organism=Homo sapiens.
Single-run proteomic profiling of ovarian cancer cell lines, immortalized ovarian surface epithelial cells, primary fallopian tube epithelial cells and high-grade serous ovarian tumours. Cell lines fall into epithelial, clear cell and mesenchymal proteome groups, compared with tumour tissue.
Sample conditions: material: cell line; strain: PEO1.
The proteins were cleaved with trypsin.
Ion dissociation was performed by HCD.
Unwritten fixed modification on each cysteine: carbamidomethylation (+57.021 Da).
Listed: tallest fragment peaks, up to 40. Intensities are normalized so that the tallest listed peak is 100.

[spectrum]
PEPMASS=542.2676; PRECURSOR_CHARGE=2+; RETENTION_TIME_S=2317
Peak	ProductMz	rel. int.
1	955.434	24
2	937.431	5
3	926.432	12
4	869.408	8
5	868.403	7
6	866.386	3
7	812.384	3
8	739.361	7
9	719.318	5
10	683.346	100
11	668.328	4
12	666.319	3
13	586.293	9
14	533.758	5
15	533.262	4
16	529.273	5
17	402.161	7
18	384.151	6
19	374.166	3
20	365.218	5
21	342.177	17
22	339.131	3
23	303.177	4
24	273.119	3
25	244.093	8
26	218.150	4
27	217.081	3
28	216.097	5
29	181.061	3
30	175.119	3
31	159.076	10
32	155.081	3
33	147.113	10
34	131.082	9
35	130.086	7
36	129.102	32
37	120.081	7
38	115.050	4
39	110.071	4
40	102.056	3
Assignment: KSEASSEFAK
ID confidence: 99%
Monoisotopic mass: 1082.5244 Da
Precursor error: -3.5 ppm
Species: Homo sapiens
Measured neutral mass: 1082.521 Da
Ion assignments:
imm(E): 102.056
imm(F): 120.081
y1-H2O: 129.102
y1-NH3: 130.086
y1: 147.113
y2: 218.150
y3: 365.218
precursor-H2O²⁺: 533.262
precursor-NH3²⁺: 533.758
y6: 668.328
b7: 719.318
y7: 739.361
b8: 866.386
y8: 868.403
b9: 937.431
y9: 955.434